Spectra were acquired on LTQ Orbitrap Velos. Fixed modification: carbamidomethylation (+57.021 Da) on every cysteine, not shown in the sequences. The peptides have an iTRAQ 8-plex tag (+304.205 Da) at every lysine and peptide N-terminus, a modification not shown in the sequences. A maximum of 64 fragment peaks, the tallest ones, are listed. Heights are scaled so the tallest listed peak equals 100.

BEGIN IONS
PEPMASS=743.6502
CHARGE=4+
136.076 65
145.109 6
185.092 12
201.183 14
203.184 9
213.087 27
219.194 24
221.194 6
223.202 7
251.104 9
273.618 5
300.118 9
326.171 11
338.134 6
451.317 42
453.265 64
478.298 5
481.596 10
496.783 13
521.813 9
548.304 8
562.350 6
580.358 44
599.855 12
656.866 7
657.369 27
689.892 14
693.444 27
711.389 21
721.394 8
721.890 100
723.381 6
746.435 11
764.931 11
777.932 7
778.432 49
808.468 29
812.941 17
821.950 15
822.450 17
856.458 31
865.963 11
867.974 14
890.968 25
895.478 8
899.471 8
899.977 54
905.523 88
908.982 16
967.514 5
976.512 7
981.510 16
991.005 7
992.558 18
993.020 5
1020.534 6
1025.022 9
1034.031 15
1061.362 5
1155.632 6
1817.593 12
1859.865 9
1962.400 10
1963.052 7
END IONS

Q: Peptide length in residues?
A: It contains 19 residues.

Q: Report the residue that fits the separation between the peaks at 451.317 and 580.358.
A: Gap 129.041: glutamate (E), residue mass 129.043.

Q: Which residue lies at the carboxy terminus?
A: Lysine, written K.

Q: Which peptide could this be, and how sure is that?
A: M(ox)KASGVDELSSSYSPDLEK (prob. 0.99)

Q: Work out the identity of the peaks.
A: imm(Y) 136.08; internal SP 185.09; internal PD 213.09; internal SY 251.10; internal SPD 300.12; internal PDL 326.17; internal SSY 338.13; y1 451.32; y5++ 453.27; b3++ 478.30; y6++ 496.78; b4++ 521.81; y2-H2O 562.35; y2 580.36; b6++ 599.86; b7++ 657.37; y3 693.44; b8++ 721.89; b9++ 778.43; y4 808.47; b10-H2O++ 812.94; b10++ 821.95; b10++ M+1 822.45; b11-H2O++ 856.46; b12-H2O++ 899.98; y5 905.52; b12++ 908.98; b13-H2O++ 981.51; y6 992.56; b14-H2O++ 1025.02; b14++ 1034.03